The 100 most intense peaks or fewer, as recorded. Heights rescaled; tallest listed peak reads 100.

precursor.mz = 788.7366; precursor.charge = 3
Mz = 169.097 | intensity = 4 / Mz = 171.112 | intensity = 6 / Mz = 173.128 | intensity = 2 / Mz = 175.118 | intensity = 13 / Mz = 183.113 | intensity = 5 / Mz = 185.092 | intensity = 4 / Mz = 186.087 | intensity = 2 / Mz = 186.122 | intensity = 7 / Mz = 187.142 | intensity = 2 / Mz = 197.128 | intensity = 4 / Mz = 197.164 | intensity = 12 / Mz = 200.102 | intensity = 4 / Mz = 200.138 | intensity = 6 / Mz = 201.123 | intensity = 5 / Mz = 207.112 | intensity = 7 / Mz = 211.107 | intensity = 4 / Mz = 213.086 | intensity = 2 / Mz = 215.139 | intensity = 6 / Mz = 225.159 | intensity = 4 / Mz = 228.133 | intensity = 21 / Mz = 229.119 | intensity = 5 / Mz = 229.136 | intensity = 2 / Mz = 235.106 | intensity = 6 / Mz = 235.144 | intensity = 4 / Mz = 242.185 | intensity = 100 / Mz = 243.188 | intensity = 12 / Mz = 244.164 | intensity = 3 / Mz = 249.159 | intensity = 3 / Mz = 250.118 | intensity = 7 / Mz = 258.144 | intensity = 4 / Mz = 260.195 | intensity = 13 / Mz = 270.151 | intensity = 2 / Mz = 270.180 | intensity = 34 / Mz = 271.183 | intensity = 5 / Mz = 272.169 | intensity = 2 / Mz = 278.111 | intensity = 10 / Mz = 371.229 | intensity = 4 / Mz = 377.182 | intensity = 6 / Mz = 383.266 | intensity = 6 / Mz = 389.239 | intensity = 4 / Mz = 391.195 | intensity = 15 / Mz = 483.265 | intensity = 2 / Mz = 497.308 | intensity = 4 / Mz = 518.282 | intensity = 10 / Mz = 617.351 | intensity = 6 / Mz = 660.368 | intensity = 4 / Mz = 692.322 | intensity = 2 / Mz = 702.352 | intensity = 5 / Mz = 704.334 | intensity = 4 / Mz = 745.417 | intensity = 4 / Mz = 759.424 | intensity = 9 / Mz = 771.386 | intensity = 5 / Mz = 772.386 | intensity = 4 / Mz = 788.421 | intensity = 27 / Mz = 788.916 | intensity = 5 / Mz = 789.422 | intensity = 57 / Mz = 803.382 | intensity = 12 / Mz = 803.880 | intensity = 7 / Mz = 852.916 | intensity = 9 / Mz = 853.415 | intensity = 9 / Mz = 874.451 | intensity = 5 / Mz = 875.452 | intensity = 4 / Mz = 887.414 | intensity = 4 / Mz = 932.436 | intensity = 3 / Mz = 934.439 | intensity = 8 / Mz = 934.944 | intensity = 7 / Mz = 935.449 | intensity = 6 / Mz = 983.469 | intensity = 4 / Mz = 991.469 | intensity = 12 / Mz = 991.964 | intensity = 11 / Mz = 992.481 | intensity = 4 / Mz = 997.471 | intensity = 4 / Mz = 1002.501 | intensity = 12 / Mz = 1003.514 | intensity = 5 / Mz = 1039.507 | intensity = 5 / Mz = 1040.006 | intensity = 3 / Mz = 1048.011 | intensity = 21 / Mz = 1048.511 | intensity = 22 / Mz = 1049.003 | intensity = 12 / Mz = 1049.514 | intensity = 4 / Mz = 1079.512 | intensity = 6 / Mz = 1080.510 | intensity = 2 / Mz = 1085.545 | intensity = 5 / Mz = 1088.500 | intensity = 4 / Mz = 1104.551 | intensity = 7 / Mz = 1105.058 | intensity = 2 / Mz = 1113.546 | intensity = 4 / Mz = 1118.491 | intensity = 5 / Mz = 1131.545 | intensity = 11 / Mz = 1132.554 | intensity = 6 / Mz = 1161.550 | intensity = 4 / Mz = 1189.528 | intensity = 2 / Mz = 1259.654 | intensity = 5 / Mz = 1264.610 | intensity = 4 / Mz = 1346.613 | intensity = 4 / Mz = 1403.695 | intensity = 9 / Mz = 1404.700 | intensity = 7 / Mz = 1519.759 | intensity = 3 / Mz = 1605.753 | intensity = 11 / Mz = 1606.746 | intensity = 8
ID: (+57.02)-VIINYVSDGSKEGADAAVEEIK (confidence 85%)
PTMs: carbamidomethylation on the N-terminus; Elemental formula: C102H166N26O38; Monoisotopic mass: 2363.1856 Da; Intensity explained: 65%; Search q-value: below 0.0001; Protein match: 3-oxoacyl-[acyl-carrier-protein] reductase (PTTT1_LOCUS8594, A0A8J9X0Q6); Position in protein: 33-54; Species: Phaeodactylum tricornutum; Neutral mass: 2363.188 Da
Ions assigned:
- 171.112: int. AV
- 200.138: int. IN-CO
- 201.123: int. VE-CO
- 211.107: int. VE-H2O
- 228.133: int. IN
- 229.119: int. VE
- 229.136: int. IN 13C
- 242.185: a2
- 243.188: a2 13C
- 250.118: int. NY-CO
- 258.144: int. KE
- 260.195: y2
- 270.180: b2
- 271.183: b2 13C
- 278.111: int. NY
- 371.229: y3-H2O
- 377.182: int. NYV
- 383.266: b3
- 389.239: y3
- 391.195: int. INY
- 497.308: b4
- 518.282: y4
- 617.351: y5
- 660.368: b5
- 702.352: y14 2+
- 759.424: y7
- 803.382: b15 2+
- 803.880: b15 2+ 13C
- 852.916: y17 2+
- 853.415: y17 2+ 13C
- 874.451: y8
- 875.452: y8 13C
- 934.439: y18 2+
- 934.944: y18 2+ 13C
- 935.449: y18 2+ 13C2
- 991.469: y19 2+
- 991.964: y19 2+ 13C
- 1002.501: y10
- 1039.507: y20-NH3 2+
- 1040.006: y20-NH3 2+ 13C
- 1048.011: y20 2+
- 1048.511: y20 2+ 13C
- 1104.551: y21 2+
- 1105.058: y21 2+ 13C
- 1113.546: y11-H2O
- 1131.545: y11
- 1132.554: y11 13C
- 1259.654: y12
- 1403.695: y14
- 1404.700: y14 13C
- 1605.753: b15
- 1606.746: b15 13C

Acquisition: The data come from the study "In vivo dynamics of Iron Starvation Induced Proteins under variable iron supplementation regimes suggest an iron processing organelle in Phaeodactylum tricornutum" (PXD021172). The origin of the sample is Phaeodactylum tricornutum. The proteins had been digested by trypsin. The instrument was Q Exactive Plus.